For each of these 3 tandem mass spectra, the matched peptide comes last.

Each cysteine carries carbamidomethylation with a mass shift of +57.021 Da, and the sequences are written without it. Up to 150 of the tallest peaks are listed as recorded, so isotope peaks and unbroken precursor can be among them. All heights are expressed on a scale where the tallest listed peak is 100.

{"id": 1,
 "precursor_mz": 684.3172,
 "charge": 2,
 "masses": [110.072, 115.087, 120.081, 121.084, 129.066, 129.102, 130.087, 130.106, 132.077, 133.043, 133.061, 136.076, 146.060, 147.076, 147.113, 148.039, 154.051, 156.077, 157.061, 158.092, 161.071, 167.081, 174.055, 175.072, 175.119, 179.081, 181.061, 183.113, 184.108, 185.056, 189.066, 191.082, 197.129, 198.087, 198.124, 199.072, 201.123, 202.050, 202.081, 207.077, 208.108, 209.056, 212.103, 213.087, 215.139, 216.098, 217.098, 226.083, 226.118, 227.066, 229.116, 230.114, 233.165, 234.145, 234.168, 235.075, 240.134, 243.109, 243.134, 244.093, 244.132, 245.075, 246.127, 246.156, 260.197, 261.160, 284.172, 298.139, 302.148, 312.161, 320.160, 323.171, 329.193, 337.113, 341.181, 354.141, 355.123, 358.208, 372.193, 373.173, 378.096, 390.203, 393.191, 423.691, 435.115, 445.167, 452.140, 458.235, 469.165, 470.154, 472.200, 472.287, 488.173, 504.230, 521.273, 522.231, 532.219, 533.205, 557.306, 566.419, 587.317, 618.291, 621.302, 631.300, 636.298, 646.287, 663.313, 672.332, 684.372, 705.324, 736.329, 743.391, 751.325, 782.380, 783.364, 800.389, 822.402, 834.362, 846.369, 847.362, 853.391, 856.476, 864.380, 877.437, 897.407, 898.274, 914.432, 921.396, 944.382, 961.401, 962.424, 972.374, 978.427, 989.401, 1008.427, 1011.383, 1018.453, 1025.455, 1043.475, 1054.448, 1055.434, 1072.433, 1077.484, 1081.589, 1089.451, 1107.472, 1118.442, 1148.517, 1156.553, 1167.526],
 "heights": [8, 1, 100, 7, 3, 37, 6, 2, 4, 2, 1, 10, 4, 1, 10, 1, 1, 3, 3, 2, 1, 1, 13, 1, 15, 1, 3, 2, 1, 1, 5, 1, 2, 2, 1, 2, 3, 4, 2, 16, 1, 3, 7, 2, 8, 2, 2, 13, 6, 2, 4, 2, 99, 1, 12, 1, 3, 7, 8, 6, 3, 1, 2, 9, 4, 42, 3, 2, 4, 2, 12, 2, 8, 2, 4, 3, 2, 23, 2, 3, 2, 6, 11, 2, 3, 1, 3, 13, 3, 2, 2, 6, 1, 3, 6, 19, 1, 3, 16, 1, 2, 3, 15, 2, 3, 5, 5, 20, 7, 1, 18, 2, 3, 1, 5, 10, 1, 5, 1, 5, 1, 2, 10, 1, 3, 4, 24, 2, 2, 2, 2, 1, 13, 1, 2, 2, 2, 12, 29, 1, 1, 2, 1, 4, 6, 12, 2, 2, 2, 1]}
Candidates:
#1 FLENQDVEM[Oxidation]AR (prob. 99%)
Peaks accounted for: y1 (175.119), y2 (246.156), y3 (393.191), y4 (522.231), y5 (621.302), y6 (736.329), y7 (864.380), y8 (978.427), y9 (1107.472), b2 (261.160), b3 (390.203), y1-NH3 (158.092), y3-CH4SO (329.193), y4-CH4SO (458.235), y5-CH4SO (557.306), y5-H2O²⁺ (302.148), y6-CH4SO (672.332), y7-CH4SO (800.389), y7-H2O (846.369), y7-NH3 (847.362), y7-H2O²⁺ (423.691), y8-CH4SO (914.432), y8-NH3 (961.401), y9-CH4SO (1043.475), y10-CH4SO (1156.553), b3-H2O (372.193), a2 (233.165), internal VE-CO (201.123), internal LE-CO (215.139), internal EN-CO (216.098), internal EN-H2O (226.083), internal VE (229.116), internal NQ (243.109), internal LE (243.134), internal EN (244.093), internal QDVE (472.200), imm F (120.081), imm F 13C (121.084), a2 13C (234.168)

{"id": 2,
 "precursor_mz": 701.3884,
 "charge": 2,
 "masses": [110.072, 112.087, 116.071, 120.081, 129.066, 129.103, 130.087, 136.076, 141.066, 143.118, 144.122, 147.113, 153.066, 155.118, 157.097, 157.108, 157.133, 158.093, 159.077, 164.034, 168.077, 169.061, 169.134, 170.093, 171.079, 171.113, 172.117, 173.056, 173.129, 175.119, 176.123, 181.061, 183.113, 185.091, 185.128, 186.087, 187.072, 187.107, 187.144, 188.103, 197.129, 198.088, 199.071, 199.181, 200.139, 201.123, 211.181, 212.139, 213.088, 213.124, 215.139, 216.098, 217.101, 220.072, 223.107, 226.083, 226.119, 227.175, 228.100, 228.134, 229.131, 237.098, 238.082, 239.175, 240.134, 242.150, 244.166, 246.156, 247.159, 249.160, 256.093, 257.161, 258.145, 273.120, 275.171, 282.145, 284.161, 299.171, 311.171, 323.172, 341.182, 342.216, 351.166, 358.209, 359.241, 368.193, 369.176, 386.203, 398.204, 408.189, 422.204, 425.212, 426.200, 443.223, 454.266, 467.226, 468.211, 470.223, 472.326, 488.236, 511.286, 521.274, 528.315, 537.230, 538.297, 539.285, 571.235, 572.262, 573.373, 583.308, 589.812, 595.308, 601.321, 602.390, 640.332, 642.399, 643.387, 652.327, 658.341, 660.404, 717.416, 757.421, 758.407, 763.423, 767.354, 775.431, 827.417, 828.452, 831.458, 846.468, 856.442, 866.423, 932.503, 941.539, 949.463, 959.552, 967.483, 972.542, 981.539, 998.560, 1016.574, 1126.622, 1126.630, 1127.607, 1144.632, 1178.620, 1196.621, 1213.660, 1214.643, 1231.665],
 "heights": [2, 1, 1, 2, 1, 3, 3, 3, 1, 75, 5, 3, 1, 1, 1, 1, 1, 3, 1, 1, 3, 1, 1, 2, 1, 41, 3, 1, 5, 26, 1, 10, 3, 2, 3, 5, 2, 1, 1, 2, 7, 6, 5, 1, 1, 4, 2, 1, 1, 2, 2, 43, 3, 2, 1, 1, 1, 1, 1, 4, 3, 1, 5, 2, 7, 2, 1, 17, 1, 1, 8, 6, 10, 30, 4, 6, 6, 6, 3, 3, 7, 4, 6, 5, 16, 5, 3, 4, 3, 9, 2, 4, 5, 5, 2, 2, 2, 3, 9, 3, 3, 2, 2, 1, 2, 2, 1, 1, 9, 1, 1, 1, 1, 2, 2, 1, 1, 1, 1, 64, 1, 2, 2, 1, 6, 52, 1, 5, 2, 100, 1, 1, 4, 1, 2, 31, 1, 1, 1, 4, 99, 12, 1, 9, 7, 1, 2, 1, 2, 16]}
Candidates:
#1 GISQGLADSTIIAR (prob. 99%)
Peaks accounted for: y1 (175.119), y2 (246.156), y3 (359.241), y4 (472.326), y5 (573.373), y6 (660.404), y7 (775.431), y8 (846.468), y9 (959.552), y10 (1016.574), y11 (1144.632), y12 (1231.665), b2 (171.113), b3 (258.145), b4 (386.203), b5 (443.223), y1-H2O (157.108), y1-NH3 (158.093), y2-NH3 (229.131), y3-NH3 (342.216), y6-H2O (642.399), y7-H2O (757.421), y7-NH3 (758.407), y8-H2O (828.452), y9-H2O (941.539), y10-H2O (998.560), y11-H2O (1126.622), y11-NH3 (1127.607), y12-H2O (1213.660), y12-NH3 (1214.643), b3-H2O (240.134), b4-H2O (368.193), b4-NH3 (369.176), b5-H2O (425.212), b5-NH3 (426.200), b6-H2O (538.297), b6-NH3 (539.285), a2 (143.118), a4 (358.209), internal LA-CO (157.133), internal AD-CO (159.077), internal IS-CO (173.129), internal IS-H2O (183.113), internal LA (185.128), internal QG (186.087), internal AD (187.072), internal TI-CO (187.144), internal SQ-CO (188.103), internal TI-H2O (197.129), internal SQ-H2O (198.088), internal II-CO (199.181), internal IS (201.123), internal TI (215.139), internal SQ (216.098), internal II (227.175), internal GLA (242.150), internal SQG (273.120), internal QGL (299.171), imm R-NH3 (112.087), a2 13C (144.122), b2 13C (172.117), y1 13C (176.123), internal SQ 13C (217.101), y2 13C (247.159)

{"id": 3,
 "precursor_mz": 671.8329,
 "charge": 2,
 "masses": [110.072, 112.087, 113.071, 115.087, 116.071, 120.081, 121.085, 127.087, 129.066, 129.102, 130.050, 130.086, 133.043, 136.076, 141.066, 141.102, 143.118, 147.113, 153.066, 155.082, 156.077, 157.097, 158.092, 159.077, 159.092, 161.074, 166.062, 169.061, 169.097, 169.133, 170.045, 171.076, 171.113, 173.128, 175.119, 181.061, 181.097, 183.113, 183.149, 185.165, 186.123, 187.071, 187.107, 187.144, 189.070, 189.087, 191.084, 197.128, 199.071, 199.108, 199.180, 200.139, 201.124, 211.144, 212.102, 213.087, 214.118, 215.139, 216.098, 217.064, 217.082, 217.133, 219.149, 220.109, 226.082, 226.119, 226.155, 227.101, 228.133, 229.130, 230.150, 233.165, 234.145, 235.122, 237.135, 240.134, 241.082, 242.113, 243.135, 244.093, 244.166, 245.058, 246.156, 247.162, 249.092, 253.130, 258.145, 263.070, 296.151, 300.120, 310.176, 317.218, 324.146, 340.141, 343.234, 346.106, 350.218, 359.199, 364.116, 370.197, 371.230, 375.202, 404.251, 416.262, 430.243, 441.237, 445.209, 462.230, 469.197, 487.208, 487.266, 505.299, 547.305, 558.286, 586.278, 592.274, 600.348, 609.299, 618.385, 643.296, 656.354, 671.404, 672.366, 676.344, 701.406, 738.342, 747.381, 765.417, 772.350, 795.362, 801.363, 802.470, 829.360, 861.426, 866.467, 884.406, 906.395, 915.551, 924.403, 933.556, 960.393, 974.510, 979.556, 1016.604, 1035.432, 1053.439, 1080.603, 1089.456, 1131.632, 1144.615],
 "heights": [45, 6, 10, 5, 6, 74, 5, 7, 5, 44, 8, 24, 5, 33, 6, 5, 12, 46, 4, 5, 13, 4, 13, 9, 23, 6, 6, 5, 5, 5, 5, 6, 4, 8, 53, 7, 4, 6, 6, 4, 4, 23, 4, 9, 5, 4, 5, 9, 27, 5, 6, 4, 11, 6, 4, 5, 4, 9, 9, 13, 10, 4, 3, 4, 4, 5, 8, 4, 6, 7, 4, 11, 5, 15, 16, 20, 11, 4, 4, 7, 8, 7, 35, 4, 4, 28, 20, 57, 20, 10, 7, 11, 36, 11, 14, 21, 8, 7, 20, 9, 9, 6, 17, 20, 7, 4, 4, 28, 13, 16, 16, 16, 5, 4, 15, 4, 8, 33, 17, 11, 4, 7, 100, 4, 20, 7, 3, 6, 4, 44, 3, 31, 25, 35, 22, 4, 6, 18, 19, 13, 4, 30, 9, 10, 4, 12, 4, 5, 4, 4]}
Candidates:
#1 M[Oxidation]DTLTM[Oxidation]LTSGIK (prob. 99%)
Peaks accounted for: y1 (147.113), y3 (317.218), y4 (404.251), y5 (505.299), y6 (618.385), y7 (765.417), y8 (866.467), y9 (979.556), y10 (1080.603), b2 (263.070), b3 (364.116), y1-H2O (129.102), y1-NH3 (130.086), y8-CH4SO (802.470), y9-CH4SO (915.551), y10-CH4SO (1016.604), y11-CH4SO (1131.632), b2-CH4SO (199.071), b2-H2O (245.058), b3-CH4SO (300.120), b3-H2O (346.106)

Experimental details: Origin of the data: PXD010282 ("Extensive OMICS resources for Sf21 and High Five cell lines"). Species in the dataset: Spodoptera frugiperda and Trichoplusia ni. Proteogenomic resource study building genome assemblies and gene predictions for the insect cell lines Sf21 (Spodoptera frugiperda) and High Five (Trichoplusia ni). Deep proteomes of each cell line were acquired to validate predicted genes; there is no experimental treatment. Enzyme used for proteolysis: trypsin. Processing: isotope clusters collapsed and converted to charge 1; other peaks left as measured.